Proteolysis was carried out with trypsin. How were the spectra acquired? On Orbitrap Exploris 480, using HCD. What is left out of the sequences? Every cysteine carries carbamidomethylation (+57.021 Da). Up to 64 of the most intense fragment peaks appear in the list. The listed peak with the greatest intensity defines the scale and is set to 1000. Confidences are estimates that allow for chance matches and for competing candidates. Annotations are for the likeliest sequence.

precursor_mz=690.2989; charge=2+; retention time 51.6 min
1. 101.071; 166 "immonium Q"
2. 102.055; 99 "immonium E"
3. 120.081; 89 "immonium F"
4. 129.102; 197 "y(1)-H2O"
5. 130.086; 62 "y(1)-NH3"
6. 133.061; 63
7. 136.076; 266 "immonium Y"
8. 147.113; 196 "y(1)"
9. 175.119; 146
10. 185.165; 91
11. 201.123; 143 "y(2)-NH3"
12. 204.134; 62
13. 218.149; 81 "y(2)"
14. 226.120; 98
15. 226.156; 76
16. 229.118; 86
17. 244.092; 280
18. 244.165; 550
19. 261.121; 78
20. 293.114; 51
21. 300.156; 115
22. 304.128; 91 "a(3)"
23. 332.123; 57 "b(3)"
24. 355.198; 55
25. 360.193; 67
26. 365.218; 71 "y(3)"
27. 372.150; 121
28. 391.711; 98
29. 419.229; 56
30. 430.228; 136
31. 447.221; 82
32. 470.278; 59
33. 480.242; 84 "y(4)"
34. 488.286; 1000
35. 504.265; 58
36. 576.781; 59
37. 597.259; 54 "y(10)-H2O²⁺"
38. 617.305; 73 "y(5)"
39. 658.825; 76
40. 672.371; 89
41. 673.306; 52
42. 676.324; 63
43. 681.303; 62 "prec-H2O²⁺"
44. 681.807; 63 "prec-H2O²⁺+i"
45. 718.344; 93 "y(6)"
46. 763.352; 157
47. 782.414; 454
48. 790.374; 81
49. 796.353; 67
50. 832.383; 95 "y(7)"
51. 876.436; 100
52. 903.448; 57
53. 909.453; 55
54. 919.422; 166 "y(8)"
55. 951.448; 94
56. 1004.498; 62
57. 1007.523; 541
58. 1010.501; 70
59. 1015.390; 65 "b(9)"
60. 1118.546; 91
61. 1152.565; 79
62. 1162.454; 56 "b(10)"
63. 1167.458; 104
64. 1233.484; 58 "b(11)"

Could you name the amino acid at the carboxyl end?
Residue: lysine (K).

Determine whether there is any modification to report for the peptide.
Affirmative: cyclisation to pyroglutamate on the N-terminus.

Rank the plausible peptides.
[Gln->pyro-Glu]-QGYESNTHDFAK 99%

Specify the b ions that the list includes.
b3, b9, b10 and b11.

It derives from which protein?
Epoxide hydrolase (RL2740, Q1MFP5, Rhizobium johnstonii), residues 214 to 225; number of other genes with the same peptide: 7.

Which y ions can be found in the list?
y1, y2, y3, y4, y5, y6, y7 and y8.

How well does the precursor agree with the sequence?
The theoretical value, m/z 690.2968, yields a relative error of +3.1 ppm.